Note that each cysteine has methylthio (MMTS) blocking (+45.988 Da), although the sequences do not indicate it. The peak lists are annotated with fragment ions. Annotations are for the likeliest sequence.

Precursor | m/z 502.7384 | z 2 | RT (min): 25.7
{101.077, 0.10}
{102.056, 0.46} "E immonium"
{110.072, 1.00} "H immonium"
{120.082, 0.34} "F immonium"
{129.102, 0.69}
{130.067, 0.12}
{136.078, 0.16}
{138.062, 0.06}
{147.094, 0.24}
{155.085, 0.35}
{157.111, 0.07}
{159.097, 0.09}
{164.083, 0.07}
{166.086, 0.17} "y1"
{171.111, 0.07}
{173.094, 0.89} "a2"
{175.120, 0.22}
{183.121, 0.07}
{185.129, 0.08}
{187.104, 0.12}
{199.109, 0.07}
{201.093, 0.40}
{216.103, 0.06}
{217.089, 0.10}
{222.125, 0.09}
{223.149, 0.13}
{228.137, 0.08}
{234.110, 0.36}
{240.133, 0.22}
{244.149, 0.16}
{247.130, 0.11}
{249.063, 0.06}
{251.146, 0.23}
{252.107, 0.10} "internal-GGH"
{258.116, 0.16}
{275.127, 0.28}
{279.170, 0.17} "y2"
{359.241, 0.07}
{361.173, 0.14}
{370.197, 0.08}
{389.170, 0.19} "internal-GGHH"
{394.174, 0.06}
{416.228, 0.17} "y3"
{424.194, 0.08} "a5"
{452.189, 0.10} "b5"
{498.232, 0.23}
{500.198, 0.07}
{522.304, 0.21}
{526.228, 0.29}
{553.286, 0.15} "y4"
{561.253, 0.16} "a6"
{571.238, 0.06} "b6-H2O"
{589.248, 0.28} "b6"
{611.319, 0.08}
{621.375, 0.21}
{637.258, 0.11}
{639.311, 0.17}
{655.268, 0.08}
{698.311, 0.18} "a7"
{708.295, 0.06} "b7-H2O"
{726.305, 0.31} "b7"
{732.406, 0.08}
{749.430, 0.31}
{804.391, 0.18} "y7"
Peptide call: AEGGHHHLF, 98%
Modified residues: none; Monoisotopic mass: 1003.4624 Da; Explained intensity: 41%; Cleavages seen: 5 of 8; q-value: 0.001; Neutral mass: 1003.462 Da; Order taken from the database: A1-E2, G3-H5

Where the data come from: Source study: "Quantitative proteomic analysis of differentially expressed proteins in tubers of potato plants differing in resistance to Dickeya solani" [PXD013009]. The sample was prepared from Solanum tuberosum. Sample details: material: tuber tissue. The digesting enzyme was trypsin. Instrument | Q Exactive.